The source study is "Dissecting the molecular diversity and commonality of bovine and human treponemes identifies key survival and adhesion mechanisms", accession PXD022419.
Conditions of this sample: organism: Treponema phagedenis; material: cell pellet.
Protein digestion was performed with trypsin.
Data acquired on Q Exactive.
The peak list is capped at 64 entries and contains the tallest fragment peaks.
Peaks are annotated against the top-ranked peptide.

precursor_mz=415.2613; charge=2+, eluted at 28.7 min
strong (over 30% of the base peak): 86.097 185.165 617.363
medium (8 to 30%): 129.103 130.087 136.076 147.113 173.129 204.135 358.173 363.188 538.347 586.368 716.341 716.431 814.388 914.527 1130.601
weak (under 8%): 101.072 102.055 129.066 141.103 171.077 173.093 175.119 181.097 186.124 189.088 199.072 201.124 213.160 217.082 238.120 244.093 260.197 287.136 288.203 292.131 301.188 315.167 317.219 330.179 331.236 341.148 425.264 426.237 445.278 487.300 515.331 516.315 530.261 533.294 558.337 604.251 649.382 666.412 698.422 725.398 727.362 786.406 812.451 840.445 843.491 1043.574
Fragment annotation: {"y1": 147.113, "y2": 260.197, "y3": 331.236, "y4": 445.278, "y5": 516.315, "y6": 617.363, "y7": 716.431, "b2": 213.160, "y1-18": 129.103, "y1-17": 130.087, "y7-18": 698.422, "a2": 185.165, "int(TA)": 173.093, "int(TAN)": 287.136, "int(TANA)": 358.173, "L/I immonium": 86.097}
Call: LVTANAIK
Chance of being right: 0.65
Other candidates: LVTANALK (0.30)
I/L variants: identical fragment masses.
Further peaks fit a co-eluting peptide: LSEAC(+57.02)RPILGK (3+), giving b2 201.124, y2 204.135, y3 317.219, b7 814.388, y7 843.491, y8 914.527, y9 1043.574, y10 1130.601